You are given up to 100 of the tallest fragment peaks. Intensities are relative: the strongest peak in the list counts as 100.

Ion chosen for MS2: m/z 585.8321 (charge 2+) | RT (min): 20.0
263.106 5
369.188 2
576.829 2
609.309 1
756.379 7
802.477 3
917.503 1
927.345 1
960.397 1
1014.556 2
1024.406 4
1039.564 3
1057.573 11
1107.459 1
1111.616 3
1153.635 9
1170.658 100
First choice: RPDVKGRTEI (prob. 90%)
Modifications: none
Formula: C49H87N17O16
Backbone bonds with an ion: 4 of 9
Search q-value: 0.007
Species: Homo sapiens
Precursor neutral mass: 1169.650 Da
Order taken from the database: V4-E9
Peak identities:
b3 369.188
precursor-H2O^2 576.829
y7 802.477
y8 917.503
y9 1014.556
b9 1039.564
precursor 1170.658

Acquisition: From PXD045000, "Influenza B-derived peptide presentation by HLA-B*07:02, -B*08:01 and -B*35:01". The origin of the sample is Homo sapiens. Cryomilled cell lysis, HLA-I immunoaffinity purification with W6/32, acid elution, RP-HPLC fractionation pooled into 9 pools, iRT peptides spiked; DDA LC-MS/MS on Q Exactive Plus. Conditions of this sample: strain: C1R.B*07:02; material: B-lymphoblastoid cells; genotype: transfected with HLA-B*07:02; treatment: uninfected; extract: HLA class I peptides immunopurified with W6/32 antibody; fraction: pool 8. There was no protease digestion in this experiment.